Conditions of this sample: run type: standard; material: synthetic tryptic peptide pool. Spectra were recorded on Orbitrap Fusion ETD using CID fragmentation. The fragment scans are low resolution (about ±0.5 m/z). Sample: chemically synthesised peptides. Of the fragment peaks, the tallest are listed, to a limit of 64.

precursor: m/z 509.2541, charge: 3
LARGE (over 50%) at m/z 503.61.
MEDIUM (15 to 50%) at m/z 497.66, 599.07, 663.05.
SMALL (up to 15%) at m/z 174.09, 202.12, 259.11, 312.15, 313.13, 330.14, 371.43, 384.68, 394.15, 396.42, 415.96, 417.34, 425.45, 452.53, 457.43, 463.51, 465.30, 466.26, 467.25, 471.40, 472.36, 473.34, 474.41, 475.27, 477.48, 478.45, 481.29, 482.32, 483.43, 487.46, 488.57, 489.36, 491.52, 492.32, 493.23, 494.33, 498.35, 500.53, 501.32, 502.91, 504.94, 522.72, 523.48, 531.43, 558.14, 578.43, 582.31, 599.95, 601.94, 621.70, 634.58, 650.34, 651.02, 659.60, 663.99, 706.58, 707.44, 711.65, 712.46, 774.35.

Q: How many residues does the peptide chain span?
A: Residue count: 14.

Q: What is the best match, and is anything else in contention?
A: NSGAPRTTYLASC[Carbamidomethyl]K [99%]

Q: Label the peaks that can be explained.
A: y3 at 394.15 | y4 at 465.30 | y5 at 578.43 | y10²⁺ at 599.07 | y11²⁺ at 634.58 | y12²⁺ at 663.05 | y13²⁺ at 706.58 | b2 at 202.12 | b3 at 259.11 | b4 at 330.14 | b10²⁺ at 531.43 | b4-H2O at 312.15 | precursor-H2O³⁺ at 503.61

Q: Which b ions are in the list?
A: b2, b3, b4 and b10.

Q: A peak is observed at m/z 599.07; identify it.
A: The ion observed at m/z 599.07 is y10²⁺. It represents the last 10 residues (PRTTYLASCK), charge 2+.

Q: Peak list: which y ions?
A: y3, y4, y5, y10, y11, y12 and y13.